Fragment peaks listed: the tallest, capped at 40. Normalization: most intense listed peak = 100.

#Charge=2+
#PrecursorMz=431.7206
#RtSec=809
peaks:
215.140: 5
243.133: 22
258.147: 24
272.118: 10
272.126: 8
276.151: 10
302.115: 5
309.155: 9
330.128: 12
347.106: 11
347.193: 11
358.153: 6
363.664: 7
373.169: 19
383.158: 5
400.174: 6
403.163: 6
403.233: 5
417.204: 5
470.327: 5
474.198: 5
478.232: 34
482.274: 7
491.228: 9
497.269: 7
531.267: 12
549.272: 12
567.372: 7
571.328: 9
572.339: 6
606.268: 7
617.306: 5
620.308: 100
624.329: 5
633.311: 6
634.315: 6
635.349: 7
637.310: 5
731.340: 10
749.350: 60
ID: LEAAMAEK
Est. probability: 0.99
Elemental formula: C36H63N9O13S
Error: +0.0 ppm
Backbone bonds with an ion: 6 of 7
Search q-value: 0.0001
Observed mass: 861.427 Da
Ions assigned: 215.140 a2 | 243.133 b2 | 258.147 y2-H2O | 272.126 int EAA | 276.151 y2 | 347.193 y3 | 403.163 int EAAM | 478.232 y4 | 531.267 y5-H2O | 549.272 y5 | 620.308 y6 | 731.340 y7-H2O | 749.350 y7

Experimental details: Source species: Brucella abortus. The sample: material: cell lysate; extract: Strep-tag affinity pull-down of MpcA (MagStrep XT beads). Proteins were subjected to digestion with trypsin. Mass spectrometer used: timsTOF Pro.